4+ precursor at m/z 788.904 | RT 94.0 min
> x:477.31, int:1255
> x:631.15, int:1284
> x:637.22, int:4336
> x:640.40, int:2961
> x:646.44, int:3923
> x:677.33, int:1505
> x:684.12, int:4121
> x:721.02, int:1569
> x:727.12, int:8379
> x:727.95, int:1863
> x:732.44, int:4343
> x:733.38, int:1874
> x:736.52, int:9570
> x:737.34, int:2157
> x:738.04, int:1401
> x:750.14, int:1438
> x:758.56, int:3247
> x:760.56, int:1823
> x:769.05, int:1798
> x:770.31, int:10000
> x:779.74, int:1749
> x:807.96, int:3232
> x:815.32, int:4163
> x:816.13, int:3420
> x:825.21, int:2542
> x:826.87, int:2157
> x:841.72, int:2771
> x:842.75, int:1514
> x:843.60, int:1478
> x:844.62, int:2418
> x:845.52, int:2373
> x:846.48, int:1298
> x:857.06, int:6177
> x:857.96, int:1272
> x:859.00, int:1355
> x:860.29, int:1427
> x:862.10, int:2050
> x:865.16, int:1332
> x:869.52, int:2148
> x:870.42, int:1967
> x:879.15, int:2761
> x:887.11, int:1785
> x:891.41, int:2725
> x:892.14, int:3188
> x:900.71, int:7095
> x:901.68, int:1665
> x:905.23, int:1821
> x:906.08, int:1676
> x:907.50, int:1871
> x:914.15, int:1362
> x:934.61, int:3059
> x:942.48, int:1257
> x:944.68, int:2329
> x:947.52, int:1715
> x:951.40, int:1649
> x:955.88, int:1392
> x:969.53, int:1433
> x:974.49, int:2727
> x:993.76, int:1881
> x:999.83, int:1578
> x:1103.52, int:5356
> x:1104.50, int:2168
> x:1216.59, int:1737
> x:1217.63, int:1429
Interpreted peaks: y6 = 732.44, y8 = 974.49, y9 = 1103.52, y10 = 1216.59, y12^2 = 721.02, y14^2 = 841.72, b11^2 = 736.52, b13^2 = 857.06, b14^2 = 900.71, b15^3 = 646.44, b16^3 = 684.12, b17^3 = 727.12, b18^3 = 770.31, b19^3 = 807.96, y6 13C = 733.38, y9 13C = 1104.50, y10 13C = 1217.63
Possible sequences:
#1 (+229.16)-GEQPPFRPSMDLQSHLEELGQLMQR: confident
Modified residues: a TMT 6/10/11-plex tag on the N-terminus
Bond coverage: 8 of 24
Measured neutral mass: 3151.587 Da
Stretches of unproven order: G1-D11, L12-Q13, G20-R25

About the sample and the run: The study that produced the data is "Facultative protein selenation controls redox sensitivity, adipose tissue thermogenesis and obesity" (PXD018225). Sample species: Mus musculus. Protease used: trypsin. Peptides were fragmented with CID and the spectra were recorded on LTQ Orbitrap Velos. Fragment m/z values are accurate only to about 0.5.